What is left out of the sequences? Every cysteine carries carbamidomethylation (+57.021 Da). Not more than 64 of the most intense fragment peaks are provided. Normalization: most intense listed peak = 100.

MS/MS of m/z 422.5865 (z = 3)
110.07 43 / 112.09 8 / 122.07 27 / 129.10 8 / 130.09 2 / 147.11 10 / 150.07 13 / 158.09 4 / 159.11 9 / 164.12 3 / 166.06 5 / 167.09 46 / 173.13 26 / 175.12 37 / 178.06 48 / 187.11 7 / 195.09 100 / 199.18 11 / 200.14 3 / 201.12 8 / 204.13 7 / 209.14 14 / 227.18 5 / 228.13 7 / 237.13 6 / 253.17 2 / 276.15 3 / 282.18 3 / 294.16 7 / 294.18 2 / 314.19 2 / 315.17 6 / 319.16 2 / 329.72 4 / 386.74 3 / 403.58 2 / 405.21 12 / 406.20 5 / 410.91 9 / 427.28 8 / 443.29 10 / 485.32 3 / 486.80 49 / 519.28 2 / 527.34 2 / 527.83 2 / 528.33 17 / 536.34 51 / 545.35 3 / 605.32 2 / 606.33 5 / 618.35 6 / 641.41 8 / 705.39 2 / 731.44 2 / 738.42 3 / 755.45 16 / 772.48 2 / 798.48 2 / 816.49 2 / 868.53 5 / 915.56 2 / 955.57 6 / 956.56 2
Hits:
  GHVSLNLTLRR, firm, 99%
Modifications: none | Theoretical neutral mass: 1264.7364 Da | Error: +1.0 ppm | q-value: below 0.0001 | Protein: Isocitrate dehydrogenase [NAD] subunit 2, mitochondrial (tca-4, Q7S9K8) | Organism: Neurospora crassa
Annotation: 110.07 [imm H]; 112.09 [imm R-NH3]; 158.09 [y1-NH3]; 159.11 [int(VS-CO)]; 167.09 [a2]; 173.13 [int(SL-CO)]; 175.12 [y1]; 187.11 [int(VS)]; 195.09 [b2]; 200.14 [int(LN-CO)]; 201.12 [int(SL)]; 209.14 [int(HV-CO)]; 228.13 [int(LN)]; 237.13 [int(HV)]; 276.15 [b3-H2O]; 294.16 [b3]; 314.19 [y2-NH3]; 315.17 [int(SLN)]; 329.72 [y5++]; 386.74 [y6++]; 403.58 [y10+++]; 427.28 [y3-NH3]; 443.29 [y7++]; 486.80 [y8++]; 528.33 [y4-NH3]; 536.34 [y9++]; 545.35 [y4]; 641.41 [y5-NH3]; 755.45 [y6-NH3]; 772.48 [y6]; 868.53 [y7-NH3]; 955.57 [y8-NH3]

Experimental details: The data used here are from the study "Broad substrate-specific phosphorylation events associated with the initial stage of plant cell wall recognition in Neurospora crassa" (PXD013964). The sample was sourced from Neurospora crassa. Recorded for this sample: strain: FGSC 2489; genotype: wild type; medium: Vogel's salts, pre-grown on 2% sucrose; treatment: D-xylose; dose: 2 mM; time: 2 minute. Digested with trypsin. The spectra were recorded on Q Exactive.